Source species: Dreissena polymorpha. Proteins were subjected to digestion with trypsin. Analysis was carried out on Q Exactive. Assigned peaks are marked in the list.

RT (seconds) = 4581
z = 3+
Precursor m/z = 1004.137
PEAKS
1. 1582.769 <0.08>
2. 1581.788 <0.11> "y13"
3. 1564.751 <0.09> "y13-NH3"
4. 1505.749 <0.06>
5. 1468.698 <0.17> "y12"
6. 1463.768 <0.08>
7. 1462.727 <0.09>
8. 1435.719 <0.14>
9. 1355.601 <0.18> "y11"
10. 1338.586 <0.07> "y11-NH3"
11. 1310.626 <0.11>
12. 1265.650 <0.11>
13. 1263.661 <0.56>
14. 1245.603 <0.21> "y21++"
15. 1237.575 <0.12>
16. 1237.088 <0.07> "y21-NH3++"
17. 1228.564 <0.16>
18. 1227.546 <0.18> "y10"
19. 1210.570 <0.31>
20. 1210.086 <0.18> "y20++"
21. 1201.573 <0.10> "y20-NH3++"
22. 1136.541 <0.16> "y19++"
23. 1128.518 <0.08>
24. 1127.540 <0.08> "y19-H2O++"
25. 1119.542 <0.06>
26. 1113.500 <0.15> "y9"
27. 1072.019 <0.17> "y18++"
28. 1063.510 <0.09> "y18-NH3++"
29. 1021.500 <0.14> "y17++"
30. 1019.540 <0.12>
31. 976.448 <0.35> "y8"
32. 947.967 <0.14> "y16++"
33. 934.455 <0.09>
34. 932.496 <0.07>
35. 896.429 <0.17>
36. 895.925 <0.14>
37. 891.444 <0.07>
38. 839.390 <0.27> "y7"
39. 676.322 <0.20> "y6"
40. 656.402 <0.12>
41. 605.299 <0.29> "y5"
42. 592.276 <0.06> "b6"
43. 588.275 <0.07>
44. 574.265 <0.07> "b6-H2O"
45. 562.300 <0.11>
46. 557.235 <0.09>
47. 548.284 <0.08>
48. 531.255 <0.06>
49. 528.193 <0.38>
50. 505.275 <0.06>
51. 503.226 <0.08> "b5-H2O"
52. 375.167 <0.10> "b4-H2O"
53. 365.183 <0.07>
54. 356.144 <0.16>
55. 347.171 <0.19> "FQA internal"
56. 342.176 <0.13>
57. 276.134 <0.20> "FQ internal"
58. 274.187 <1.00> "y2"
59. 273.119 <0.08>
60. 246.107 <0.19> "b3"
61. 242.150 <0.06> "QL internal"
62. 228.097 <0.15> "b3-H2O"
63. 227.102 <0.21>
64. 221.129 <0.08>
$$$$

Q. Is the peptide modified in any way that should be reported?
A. No.

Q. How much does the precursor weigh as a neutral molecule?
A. The neutral mass is 3009.389 Da, from (m/z − 1.00728) × 3.

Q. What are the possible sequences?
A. SGTFQAFETFGQQLLQNHHYASEDVR
Confidence: 99%
Likely also present: SEPEEGDPFSFEGPEIIK, charge 2, m/z 1003.97; its peaks: y6 656.402, y9 1019.540, y11 1263.661, y13 1435.719